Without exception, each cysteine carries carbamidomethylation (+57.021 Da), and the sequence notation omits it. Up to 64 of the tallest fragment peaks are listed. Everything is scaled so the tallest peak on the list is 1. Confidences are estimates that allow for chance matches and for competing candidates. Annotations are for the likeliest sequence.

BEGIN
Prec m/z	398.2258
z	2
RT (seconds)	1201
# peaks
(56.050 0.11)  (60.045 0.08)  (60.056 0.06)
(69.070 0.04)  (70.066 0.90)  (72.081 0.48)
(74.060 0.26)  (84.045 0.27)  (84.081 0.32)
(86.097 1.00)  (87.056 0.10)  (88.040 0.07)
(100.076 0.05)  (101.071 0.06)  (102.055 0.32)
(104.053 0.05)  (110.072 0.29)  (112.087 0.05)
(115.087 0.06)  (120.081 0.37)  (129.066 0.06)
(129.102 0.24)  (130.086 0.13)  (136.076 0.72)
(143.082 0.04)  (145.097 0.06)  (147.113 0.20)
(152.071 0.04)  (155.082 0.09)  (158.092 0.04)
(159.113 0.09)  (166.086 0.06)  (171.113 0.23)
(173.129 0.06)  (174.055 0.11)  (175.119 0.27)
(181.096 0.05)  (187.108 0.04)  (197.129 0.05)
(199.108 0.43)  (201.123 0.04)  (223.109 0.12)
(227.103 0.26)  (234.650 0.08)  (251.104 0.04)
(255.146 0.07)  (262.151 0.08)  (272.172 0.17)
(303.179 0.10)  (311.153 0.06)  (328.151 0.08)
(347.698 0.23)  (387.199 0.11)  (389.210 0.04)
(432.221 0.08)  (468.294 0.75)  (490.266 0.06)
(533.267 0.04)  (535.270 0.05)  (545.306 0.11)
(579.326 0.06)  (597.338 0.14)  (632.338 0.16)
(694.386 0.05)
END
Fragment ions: 70.066 = imm P; 72.081 = imm V; 74.060 = a(1)+; 84.045 = imm E-H2O; 102.055 = imm E; 112.087 = imm R-NH3; 158.092 = y(1)-NH3+; 171.113 = a(2)+; 175.119 = y(1)+; 181.096 = b(2)-H2O+; 199.108 = b(2)+; 234.650 = y(4)++; 255.146 = y(2)-NH3+; 272.172 = y(2)+; 328.151 = b(3)+; 347.698 = y(6)++; 468.294 = y(4)+; 579.326 = y(5)-H2O+; 597.338 = y(5)+; 694.386 = y(6)+
Matches:
1. TPEPVPR (very strong)
Modifications: none
Calculated monoisotopic mass: 794.4287 Da
Mass error: +10.5 ppm
Matched intensity: 45%
Bond coverage: 5 of 6
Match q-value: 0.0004
Species: Mus musculus
Measured neutral mass: 794.437 Da

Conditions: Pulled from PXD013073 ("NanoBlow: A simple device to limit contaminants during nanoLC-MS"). Origin (species): Mus musculus. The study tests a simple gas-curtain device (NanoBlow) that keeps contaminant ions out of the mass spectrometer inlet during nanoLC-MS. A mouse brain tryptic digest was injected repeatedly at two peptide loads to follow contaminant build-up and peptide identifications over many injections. Sample conditions: material: brain tryptic digest; dose: 100 ng peptide injected. The protease used was trypsin. These are HCD spectra acquired on Q Exactive.